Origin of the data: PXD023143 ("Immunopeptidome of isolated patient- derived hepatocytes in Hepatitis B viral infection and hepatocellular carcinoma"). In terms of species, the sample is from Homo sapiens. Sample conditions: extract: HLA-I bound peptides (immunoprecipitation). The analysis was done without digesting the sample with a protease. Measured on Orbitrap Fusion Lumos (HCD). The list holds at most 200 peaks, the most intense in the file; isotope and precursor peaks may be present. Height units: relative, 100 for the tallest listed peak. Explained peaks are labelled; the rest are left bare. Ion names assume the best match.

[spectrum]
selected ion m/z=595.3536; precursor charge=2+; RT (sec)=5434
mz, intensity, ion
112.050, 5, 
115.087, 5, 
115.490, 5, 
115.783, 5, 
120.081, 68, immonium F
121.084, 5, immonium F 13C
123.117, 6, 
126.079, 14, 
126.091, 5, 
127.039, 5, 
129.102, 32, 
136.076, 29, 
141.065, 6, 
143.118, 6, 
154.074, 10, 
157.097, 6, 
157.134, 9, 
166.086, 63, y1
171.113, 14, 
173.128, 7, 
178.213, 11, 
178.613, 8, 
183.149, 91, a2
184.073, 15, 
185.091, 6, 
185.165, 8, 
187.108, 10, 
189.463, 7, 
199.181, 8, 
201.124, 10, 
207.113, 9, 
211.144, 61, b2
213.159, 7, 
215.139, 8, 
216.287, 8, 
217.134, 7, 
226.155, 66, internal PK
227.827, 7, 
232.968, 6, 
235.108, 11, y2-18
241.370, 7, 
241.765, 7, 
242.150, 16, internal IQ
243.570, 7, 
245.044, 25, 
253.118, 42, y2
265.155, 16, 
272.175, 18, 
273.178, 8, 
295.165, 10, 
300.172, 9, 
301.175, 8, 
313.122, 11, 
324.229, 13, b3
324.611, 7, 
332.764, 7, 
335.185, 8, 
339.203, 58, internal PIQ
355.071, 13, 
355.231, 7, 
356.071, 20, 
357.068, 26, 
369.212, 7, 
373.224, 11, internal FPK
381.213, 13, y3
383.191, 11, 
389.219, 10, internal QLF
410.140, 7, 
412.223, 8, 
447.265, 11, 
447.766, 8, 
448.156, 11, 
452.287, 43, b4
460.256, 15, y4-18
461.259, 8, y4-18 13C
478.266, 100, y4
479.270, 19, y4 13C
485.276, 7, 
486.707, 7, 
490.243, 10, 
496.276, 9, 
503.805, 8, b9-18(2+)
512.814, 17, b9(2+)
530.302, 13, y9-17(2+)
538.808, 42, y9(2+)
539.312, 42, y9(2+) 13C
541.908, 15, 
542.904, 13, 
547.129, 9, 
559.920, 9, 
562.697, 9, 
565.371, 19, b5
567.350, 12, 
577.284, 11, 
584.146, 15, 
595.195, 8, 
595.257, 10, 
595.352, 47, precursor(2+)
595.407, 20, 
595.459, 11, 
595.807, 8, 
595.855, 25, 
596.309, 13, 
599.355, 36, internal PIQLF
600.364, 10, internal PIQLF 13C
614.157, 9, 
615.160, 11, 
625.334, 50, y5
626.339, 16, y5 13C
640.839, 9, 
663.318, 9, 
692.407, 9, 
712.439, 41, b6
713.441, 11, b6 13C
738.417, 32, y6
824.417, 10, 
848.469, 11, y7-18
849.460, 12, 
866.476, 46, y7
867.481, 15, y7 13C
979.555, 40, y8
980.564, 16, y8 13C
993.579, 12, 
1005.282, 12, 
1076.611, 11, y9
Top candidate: LPIQLFPKSF
Probability correct: 99%
Alternatives: -
Molecular formula: C60H92N12O13
Mass error: +1.7 ppm
Matched intensity: 58%
Cleavages seen: 9 of 9
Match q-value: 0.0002
Taxon: Homo sapiens
Observed mass: 1188.693 Da
Residues whose order the peaks leave open: none